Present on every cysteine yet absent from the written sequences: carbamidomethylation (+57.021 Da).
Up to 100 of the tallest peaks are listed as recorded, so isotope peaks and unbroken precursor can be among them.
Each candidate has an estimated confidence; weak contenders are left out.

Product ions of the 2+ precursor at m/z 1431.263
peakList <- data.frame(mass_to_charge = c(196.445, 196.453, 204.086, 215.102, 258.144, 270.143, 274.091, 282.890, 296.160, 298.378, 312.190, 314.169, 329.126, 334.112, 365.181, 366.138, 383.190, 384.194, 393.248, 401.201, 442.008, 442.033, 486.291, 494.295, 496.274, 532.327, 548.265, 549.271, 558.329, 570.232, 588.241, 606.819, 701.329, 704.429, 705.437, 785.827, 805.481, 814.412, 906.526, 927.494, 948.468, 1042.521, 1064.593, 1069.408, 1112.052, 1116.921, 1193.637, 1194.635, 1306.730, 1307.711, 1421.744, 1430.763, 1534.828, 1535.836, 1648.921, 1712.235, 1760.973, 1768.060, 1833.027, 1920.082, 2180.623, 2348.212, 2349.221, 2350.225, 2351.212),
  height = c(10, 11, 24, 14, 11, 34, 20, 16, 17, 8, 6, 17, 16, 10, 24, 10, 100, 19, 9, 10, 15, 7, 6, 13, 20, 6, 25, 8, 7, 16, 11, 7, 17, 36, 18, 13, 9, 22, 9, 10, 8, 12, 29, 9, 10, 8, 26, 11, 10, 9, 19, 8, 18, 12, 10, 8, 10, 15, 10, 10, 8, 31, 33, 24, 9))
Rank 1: [+42.0106]-ATVSIPACTSALLLDIEGTTTPITFVK (prob. 0.99)
PTMs: acetylation on the N-terminus | Calculated mass: 2860.5144 Da | Intensity explained: 54% | Bond coverage: 14 of 26 | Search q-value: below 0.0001 | Species: Sparus aurata | Observed mass: 2860.511 Da | Residues the ladder does not order: A1-T2, P6-L13, G18-T19, P22-I23, F25-K27
Peak labels: 393.248 = y3 | 494.295 = y4 | 704.429 = y6 | 805.481 = y7 | 906.526 = y8 | 1064.593 = y10 | 1193.637 = y11 | 1306.730 = y12 | 1421.744 = y13 | 1534.828 = y14 | 2348.212 = y22 | 215.102 = b2 | 314.169 = b3 | 401.201 = b4 | 296.160 = b3-H2O | 383.190 = b4-H2O | 496.274 = b5-H2O | 312.190 = internal-TPI | 329.126 = internal-PAC | 558.329 = internal-PITFV | 588.241 = internal-PACTSA | 384.194 = b4-H2O iso1 | 705.437 = y6 iso1 | 1194.635 = y11 iso1 | 1535.836 = y14 iso1 | 2349.221 = y22 iso1 | 2350.225 = y22 iso2 | 2351.212 = y22 iso3

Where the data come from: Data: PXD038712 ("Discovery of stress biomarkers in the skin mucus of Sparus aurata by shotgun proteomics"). organism=Sparus aurata. Sample details: material: skin mucus; treatment: hypoxia. The proteins underwent trypsin digestion. Measured on Q Exactive.